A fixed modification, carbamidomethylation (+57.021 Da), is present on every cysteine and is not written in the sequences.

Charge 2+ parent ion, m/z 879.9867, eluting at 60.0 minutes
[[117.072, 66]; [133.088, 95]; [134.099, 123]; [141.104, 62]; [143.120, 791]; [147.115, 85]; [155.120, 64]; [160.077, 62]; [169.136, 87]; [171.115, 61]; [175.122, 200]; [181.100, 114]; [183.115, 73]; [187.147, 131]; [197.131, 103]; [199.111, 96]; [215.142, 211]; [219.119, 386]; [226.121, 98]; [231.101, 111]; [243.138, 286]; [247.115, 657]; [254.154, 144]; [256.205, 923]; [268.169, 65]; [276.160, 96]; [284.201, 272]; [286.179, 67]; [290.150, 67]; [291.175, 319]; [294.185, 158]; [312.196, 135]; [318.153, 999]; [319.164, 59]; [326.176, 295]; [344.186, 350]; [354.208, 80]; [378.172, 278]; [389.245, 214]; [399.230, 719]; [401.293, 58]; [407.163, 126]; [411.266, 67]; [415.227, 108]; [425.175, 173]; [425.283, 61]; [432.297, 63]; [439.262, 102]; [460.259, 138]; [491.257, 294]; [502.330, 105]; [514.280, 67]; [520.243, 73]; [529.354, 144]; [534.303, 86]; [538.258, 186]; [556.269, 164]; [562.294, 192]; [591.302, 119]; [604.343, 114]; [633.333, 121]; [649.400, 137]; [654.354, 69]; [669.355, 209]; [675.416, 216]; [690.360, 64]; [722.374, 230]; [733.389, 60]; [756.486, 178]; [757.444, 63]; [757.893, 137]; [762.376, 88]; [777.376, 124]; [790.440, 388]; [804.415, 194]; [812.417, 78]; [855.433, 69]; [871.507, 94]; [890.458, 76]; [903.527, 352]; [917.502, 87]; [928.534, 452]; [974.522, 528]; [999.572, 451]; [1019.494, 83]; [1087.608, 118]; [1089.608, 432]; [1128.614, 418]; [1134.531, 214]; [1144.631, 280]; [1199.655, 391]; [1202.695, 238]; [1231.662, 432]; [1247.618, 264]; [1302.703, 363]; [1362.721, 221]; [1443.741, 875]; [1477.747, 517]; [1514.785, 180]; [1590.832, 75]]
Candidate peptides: {"IETIASGLGINVMGLDR": "confident, 99%"}
Modified residues: none
Precursor mass error: +13.8 ppm
Intensity explained: 18%
Bonds covered: 13 of 16
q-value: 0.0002
Measured neutral mass: 1757.959 Da
Identified fragments: {"974.52": "y9", "1231.66": "y12", "1302.70": "y13", "344.19": "b3", "326.18": "b3-H2O", "243.14": "b2", "1144.63": "y11", "215.14": "a2", "175.12": "y1", "804.42": "y7", "460.26": "y4", "591.30": "y5", "1087.61": "y10", "439.26": "b4-H2O", "917.50": "y8", "654.35": "b7-H2O", "290.15": "y2"}
Looks chimeric with: M(ox)VAPVLDEISEELGDK (2+, m/z 880.95): y1 147.12, b2 247.12, b3 318.15, y3 319.16, b5 514.28, y7 777.38, y8 890.46, y10 1134.53, y11 1247.62, y13 1443.74, y14 1514.79

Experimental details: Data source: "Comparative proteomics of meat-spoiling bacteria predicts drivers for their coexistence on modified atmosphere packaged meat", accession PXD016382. The sample: material: bacterial cells; medium: meat simulation medium; time: exponential growth phase. The proteins underwent trypsin digestion. MS2 spectra: HCD, acquired on Q Exactive HF-X.